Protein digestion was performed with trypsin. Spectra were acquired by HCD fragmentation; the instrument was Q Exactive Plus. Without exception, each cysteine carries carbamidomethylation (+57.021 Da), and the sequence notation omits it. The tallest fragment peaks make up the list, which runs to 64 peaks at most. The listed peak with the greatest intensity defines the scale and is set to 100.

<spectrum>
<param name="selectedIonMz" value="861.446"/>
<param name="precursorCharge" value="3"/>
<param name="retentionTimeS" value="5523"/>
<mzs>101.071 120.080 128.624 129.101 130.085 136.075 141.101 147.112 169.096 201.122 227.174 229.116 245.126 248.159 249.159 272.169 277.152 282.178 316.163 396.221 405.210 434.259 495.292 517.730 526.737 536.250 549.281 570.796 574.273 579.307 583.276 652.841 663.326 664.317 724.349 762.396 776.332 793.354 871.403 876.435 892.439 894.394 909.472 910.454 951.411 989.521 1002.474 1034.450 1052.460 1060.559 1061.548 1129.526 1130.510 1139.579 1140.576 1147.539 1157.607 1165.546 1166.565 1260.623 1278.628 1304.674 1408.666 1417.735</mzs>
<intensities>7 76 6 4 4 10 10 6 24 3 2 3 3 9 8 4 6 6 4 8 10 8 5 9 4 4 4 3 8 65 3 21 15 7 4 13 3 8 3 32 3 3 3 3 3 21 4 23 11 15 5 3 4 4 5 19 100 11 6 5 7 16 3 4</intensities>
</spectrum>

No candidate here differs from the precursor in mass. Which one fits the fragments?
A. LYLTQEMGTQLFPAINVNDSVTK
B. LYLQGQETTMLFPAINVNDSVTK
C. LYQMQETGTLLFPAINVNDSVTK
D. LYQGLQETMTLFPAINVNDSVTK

C: LYQMQETGTLLFPAINVNDSVTK.

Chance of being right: 0.99
Peak identities: 101.071 = Q immonium, 120.080 = F immonium, 129.101 = y1-H2O, 130.085 = y1-NH3, 136.075 = Y immonium, 141.101 = int(PA-CO), 147.112 = y1, 169.096 = int(PA), 201.122 = int(VT), 227.174 = int(LL), 245.126 = int(FP), 248.159 = y2, 249.159 = a2, 277.152 = b2, 282.178 = int(PAI), 316.163 = int(FPA), 396.221 = int(PAIN), 405.210 = b3, 434.259 = y4, 495.292 = int(PAINV), 536.250 = b4, 549.281 = y5, 570.796 = y11-NH3^2+, 579.307 = y11^2+, 652.841 = y12^2+, 663.326 = y6, 762.396 = y7, 776.332 = b6-NH3, 793.354 = b6, 876.435 = y8, 894.394 = b7, 951.411 = b8, 989.521 = y9, 1034.450 = b9-H2O, 1052.460 = b9, 1060.559 = y10, 1140.576 = y11-NH3, 1147.539 = b10-H2O, 1157.607 = y11, 1165.546 = b10, 1260.623 = b11-H2O, 1278.628 = b11, 1304.674 = y12, 1408.666 = b12-NH3